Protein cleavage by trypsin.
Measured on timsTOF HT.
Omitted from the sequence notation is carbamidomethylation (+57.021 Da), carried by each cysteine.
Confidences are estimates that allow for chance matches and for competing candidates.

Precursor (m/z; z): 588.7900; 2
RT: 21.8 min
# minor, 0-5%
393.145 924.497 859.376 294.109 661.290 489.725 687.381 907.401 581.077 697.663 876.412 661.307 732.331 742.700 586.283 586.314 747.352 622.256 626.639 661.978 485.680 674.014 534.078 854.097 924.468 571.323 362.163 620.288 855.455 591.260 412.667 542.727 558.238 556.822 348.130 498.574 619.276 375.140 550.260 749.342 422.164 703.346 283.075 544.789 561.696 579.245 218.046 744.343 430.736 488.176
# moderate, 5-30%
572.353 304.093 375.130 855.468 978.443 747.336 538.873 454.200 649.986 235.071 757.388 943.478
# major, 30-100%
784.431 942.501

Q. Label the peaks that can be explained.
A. a3 (294.11), b3-H2O (304.09), b4-H2O (375.13), b4 (393.15), y5 (572.35), y6 (687.38), y7 (784.43), y8 (855.47), y9-H2O (924.50), y9 (942.50)

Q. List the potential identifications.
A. SM(ox)SAPDAQVVR (confidence 99%)

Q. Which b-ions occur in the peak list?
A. b4.

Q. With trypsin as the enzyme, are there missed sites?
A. No missed sites.

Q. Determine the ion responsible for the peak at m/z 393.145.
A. m/z 393.145 is labelled b4, which refers to the first 4 residues (SMSA), charge 1+.